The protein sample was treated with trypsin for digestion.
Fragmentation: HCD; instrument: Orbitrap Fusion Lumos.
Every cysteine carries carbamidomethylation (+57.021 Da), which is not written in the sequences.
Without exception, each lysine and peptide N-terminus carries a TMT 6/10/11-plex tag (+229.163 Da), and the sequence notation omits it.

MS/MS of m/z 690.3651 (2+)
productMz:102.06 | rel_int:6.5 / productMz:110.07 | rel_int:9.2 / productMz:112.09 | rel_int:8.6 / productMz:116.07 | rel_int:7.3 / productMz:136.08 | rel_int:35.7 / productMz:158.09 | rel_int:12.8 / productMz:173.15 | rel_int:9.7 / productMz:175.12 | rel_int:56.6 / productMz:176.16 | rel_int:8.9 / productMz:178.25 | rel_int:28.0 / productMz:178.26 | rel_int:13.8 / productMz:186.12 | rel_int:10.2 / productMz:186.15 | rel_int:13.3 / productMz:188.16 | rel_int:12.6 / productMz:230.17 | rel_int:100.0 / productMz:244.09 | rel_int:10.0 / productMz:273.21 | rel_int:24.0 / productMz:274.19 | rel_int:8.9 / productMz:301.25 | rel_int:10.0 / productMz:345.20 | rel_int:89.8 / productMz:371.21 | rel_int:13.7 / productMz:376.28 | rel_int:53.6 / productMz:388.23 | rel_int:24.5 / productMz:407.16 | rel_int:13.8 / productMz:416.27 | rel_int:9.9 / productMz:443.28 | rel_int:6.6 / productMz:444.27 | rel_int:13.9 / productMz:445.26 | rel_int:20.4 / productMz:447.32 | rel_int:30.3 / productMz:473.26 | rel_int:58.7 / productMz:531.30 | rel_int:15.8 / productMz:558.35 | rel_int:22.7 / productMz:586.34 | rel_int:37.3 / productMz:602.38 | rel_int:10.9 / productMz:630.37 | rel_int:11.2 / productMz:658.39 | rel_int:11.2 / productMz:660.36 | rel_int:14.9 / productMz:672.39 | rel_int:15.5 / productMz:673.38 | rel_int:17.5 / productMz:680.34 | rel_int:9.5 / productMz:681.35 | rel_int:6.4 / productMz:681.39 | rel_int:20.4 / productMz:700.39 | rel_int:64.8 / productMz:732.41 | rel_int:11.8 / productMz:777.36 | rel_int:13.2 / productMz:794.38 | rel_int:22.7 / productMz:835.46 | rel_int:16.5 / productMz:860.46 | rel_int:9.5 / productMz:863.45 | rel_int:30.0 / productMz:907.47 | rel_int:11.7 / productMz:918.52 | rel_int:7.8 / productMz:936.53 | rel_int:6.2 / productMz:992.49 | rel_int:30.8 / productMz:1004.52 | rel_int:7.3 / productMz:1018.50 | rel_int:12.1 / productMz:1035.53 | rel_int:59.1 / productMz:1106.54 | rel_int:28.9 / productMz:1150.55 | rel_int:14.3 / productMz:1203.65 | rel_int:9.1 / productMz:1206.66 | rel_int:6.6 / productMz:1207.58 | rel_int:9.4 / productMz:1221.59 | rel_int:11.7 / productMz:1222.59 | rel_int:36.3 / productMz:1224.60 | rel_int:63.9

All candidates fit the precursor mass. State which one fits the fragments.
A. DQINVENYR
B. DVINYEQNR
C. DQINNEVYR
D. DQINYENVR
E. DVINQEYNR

Candidate D, DQINYENVR.

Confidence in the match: 99%
Matched peaks:
m/z 102.06: E immonium
m/z 112.09: R-NH3 immonium
m/z 136.08: Y immonium
m/z 158.09: y1-NH3
m/z 175.12: y1
m/z 230.17: cleaved tag
m/z 244.09: int(EN)
m/z 274.19: y2
m/z 345.20: b1
m/z 371.21: y3-NH3
m/z 388.23: y3
m/z 407.16: int(NYE)
m/z 445.26: a2
m/z 473.26: b2
m/z 558.35: a3
m/z 586.34: b3
m/z 672.39: a4
m/z 680.34: y5
m/z 681.35: parent-H2O^2
m/z 700.39: b4
m/z 777.36: y6-NH3
m/z 794.38: y6
m/z 835.46: a5
m/z 863.45: b5
m/z 907.47: y7
m/z 992.49: b6
m/z 1018.50: y8-NH3
m/z 1035.53: y8
m/z 1106.54: b7